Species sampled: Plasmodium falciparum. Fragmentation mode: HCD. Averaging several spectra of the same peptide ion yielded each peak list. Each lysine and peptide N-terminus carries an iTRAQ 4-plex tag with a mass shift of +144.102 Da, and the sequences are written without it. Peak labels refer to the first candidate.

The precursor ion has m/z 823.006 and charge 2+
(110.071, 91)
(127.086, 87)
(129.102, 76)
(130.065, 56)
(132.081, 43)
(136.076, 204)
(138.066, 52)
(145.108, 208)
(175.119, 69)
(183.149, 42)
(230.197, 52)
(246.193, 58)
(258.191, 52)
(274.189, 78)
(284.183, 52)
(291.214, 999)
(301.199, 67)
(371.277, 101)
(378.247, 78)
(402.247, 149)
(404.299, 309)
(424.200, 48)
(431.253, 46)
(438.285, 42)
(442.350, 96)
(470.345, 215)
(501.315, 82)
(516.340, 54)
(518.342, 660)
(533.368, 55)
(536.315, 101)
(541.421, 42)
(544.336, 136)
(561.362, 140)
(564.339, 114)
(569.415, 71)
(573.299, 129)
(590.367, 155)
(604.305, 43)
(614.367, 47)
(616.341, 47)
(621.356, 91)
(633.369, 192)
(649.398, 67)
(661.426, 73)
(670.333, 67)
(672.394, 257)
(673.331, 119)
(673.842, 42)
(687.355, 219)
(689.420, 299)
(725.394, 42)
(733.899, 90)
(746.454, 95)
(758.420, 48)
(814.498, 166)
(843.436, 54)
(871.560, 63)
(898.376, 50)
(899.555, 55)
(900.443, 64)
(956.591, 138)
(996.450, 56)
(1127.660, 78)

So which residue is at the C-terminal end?
K, lysine.

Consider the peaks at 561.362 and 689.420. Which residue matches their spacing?
The gap comes to 128.058. The residue that fits is glutamine (Q), residue mass 128.059.

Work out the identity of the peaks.
y1 +K = 291.214 | y2 +I = 404.299 | y3 +N = 518.342 | y4 +D = 633.369 | y5 +L = 746.454 | y7 +PL = 956.591 | b3 +RFL = 561.362 | b4 +Q = 689.420 | b6 +PL = 899.555 | b8 +LD = 1127.660 | b8^2 = 564.339 | b9^2 +N = 621.356 | y1-NH3 = 274.189 | y3-NH3 = 501.315 | y4-NH3 = 616.341 | y9-H2O^2 = 590.367 | b2-NH3 = 431.253 | b3-NH3 = 544.336 | b4-NH3 = 672.394 | a3 = 533.368 | a4 = 661.426 | a6 = 871.560 | prec-NH3^2 = 814.498 | cleaved tag = 145.108

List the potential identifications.
RFLQPLLDNIK [very strong]

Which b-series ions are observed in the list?
b3, b4, b6, b8 and b9.

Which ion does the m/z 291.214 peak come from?
m/z: 291.214 | Ion: y1 | Description: the last residue (K), charge 1+